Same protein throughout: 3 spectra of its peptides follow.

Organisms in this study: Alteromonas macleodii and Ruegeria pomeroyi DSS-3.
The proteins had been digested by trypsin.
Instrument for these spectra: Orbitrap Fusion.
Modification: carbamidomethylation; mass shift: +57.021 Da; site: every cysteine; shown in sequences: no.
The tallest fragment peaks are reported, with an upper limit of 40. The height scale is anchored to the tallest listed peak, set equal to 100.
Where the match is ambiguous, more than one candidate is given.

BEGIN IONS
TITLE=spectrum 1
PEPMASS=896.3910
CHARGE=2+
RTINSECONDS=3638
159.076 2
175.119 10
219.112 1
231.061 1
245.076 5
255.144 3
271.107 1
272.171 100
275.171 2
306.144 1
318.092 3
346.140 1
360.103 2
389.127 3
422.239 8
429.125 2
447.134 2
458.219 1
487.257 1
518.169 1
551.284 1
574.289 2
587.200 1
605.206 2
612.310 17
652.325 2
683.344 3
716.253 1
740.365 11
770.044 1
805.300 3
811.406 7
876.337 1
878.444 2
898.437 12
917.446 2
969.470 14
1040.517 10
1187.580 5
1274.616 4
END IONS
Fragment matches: 272.171 (y2); 612.310 (y5); 969.470 (y10); 898.437 (y9); 740.365 (y7); 1040.517 (y11); 175.119 (y1); 811.406 (y8); 245.076 (internal DE); 1187.580 (y12); 1274.616 (y13); 805.300 (b8-H2O); 255.144 (y2-NH3); 683.344 (y6); 318.092 (internal SDD); 389.127 (b4); 605.206 (b6); 447.134 (internal SDDE); 159.076 (b2); 360.103 (internal DDE); 587.200 (b6-H2O); 231.061 (internal DD); 518.169 (b5); 876.337 (b9-H2O); 306.144 (internal SFA); 219.112 (internal FA)
Potential peptides:
#1 ASDDESFAASAGAPQDPR	firm, 99%

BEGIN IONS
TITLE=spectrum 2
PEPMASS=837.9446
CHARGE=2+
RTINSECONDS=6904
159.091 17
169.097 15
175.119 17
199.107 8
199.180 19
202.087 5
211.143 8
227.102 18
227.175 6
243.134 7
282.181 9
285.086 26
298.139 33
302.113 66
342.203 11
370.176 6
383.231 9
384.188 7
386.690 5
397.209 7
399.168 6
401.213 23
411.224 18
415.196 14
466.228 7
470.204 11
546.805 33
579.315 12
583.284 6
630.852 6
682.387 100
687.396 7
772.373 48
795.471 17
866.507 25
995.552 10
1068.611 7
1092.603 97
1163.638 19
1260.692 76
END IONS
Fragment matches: 682.387 (y6); 1092.603 (y10); 1260.692 (y12); 302.113 (b2); 298.139 (internal APE); 546.805 (y10^2); 866.507 (y8); 401.213 (y3); 1163.638 (y11); 227.102 (internal PE); 411.224 (internal PEAL); 159.091 (imm(W)); 175.119 (y1); 795.471 (y7); 169.097 (internal PA); 415.196 (b3); 579.315 (internal PAPEAL); 995.552 (y9); 282.181 (internal LPA); 211.143 (internal LP); 199.107 (internal PE-CO); 384.188 (y3-NH3); 397.209 (internal DLPA); 687.396 (y13^2); 466.228 (internal PAPEA); 630.852 (y12^2); 583.284 (b5)
Potential peptides:
#1 WDLPAPEALPALPER	firm, 99%

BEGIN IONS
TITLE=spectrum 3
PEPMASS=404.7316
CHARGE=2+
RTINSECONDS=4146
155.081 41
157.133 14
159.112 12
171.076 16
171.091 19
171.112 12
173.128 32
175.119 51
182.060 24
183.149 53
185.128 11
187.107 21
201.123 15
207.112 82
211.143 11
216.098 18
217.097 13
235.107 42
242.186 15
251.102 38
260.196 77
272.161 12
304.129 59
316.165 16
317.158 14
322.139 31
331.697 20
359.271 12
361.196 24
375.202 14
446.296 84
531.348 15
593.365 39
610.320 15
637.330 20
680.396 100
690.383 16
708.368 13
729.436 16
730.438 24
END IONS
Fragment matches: 680.396 (y6); 446.296 (y4); 260.196 (y2); 304.129 (internal SFS-H2O); 593.365 (y5); 322.139 (internal SFS); 331.697 (y6-H2O^2); 216.098 (b3); 242.186 (y2-H2O)
Potential peptides:
#1 GASFSVLK	firm, 99%

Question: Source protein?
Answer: N-acetylmuramoyl-L-alanine amidase (SPO2588, Q5LQA5, Ruegeria pomeroyi).

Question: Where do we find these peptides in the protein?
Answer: ASDDESFAASAGAPQDPR (136-153), WDLPAPEALPALPER (154-168), GASFSVLK (342-349).

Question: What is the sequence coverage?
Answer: A total of 41 of 405 residues (10%).